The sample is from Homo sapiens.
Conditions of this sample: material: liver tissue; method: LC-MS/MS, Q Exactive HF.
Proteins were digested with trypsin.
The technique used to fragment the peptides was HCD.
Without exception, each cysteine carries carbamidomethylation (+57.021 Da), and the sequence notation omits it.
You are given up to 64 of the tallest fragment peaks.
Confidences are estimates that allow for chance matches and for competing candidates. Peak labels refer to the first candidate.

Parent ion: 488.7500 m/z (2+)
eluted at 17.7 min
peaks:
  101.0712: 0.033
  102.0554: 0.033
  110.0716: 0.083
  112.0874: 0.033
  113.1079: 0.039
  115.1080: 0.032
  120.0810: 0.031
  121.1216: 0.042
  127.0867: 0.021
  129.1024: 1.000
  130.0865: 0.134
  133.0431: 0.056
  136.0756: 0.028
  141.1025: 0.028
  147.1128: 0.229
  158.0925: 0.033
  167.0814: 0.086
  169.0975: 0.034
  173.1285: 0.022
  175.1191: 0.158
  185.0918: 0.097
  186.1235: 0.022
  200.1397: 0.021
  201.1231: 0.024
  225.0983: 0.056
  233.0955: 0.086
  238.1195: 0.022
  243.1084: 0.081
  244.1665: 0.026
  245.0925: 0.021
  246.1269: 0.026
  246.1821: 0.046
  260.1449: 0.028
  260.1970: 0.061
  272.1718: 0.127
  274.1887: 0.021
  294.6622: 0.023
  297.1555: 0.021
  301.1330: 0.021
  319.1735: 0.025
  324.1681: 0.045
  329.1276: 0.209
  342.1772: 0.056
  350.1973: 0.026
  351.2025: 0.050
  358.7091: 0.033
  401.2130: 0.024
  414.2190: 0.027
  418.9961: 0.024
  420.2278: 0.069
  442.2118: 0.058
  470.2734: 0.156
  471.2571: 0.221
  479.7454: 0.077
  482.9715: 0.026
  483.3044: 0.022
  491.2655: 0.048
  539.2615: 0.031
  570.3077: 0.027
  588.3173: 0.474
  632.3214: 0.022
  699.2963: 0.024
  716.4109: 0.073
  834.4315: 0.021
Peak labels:
147.1128 → y1
260.1970 → y2
420.2278 → y3
491.2655 → y4
588.3173 → y5
294.6622 → y5(2+)
716.4109 → y6
358.7091 → y6(2+)
129.1024 → y1-H2O
130.0865 → y1-NH3
350.1973 → y6-NH3(2+)
539.2615 → b5-H2O
699.2963 → b6-H2O
102.0554 → a1
233.0955 → a2
479.7454 → parent-H2O(2+)
329.1276 → int(PAC)
442.2118 → int(PACI)
133.0431 → imm. C(cam)
Possible sequences: {"EMKPACIK": 0.99}
PTMs: only the fixed ones | Formula: C41H73N11O12S2 | Monoisotopic mass: 975.4882 Da | Precursor mass error: -2.8 ppm | Bond coverage: 6 of 7 | Taxon: Homo sapiens | Residues whose order the peaks leave open: E1-M2